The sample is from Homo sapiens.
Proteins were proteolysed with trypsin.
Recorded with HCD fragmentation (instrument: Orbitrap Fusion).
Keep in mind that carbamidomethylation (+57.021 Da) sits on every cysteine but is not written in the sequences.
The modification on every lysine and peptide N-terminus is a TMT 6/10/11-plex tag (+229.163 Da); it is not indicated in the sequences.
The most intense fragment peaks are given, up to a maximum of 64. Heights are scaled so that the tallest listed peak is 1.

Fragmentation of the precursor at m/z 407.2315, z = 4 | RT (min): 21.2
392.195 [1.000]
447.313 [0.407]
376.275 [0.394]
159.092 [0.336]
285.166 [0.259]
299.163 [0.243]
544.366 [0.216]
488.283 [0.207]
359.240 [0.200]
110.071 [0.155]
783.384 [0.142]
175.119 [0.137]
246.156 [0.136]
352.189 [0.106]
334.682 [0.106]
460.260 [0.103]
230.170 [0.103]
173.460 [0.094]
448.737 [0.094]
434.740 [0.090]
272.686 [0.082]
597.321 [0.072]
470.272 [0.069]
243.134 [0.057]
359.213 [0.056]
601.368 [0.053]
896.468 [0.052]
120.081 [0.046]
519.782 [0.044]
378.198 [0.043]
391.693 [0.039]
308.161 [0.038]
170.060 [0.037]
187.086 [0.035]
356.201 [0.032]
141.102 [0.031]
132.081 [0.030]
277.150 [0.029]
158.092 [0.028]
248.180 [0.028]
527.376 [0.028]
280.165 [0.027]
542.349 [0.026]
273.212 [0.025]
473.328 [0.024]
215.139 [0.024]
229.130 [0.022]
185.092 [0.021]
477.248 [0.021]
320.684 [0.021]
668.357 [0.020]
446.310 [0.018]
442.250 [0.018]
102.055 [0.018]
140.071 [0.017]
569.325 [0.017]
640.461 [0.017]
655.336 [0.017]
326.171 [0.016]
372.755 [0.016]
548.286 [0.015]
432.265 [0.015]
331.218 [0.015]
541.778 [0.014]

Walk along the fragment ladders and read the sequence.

The precursor ion at m/z 407.2315 carries charge 4+, so its neutral mass is 1624.897 Da.

y fragments, read from the C-terminus, starting with one water and one proton (19.018):
y1 376.275: +357.257 = K(+229.16)
y2 447.313: +71.038 = A
y3 544.366: +97.053 = P
Subtract the last y ion from the whole peptide (MH+): 1081.54 = unidentified residues

From the N-terminus, the b series, with one proton (1.007) as its origin:
b1 359.213: +358.206 = E with the terminal +229.16
b2 460.260: +101.047 = T
b3 597.321: +137.061 = H
b4 668.357: +71.036 = A
b5 783.384: +115.027 = D
b6 896.468: +113.084 = L/I

Across the two ladders, b 896.468 to the complement of y 544.366: 186.08 = W

Matched to ETHADLWPAK, 1624.898 Da calc. Caveat: nothing in these steps tells L from I.

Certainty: secure, 99%
Fragment matches: E immonium 102.055, H immonium 110.071, W immonium 159.092, cleaved tag 230.170, y(3)(2+) 272.686, b(3)(2+) 299.163, a(1) 331.218, b(4)(2+) 334.682, b(1) 359.213, y(1) 376.275, b(5)(2+) 392.195, a(2) 432.265, b(2)-H2O 442.250, y(2) 447.313, b(6)(2+) 448.737, b(2) 460.260, b(7)(2+) 541.778, y(3) 544.366, a(3) 569.325, b(3) 597.321, b(4) 668.357, b(5) 783.384, b(6) 896.468